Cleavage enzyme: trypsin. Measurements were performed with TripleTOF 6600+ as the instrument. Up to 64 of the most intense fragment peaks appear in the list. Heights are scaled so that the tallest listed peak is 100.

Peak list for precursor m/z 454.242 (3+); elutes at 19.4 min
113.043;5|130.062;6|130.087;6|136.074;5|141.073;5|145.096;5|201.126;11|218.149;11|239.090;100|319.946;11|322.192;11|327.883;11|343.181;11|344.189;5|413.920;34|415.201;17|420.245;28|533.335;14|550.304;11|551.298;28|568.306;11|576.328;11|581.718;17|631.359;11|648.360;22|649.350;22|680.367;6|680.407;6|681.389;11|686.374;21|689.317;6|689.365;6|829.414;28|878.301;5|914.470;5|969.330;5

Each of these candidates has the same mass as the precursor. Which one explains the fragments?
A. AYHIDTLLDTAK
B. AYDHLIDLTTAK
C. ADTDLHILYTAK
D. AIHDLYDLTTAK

Chosen: D (AIHDLYDLTTAK). Count of matched b and y ions: 1 for A, 4 for B, 1 for C and 6 for D.

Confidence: 0.99
Peak annotations: 130.087 (y1-17); 136.074 (imm(Y)); 201.126 (y2-17); 218.149 (y2); 322.192 (b3); 420.245 (y4); 533.335 (y5); 550.304 (b5); 648.360 (y6)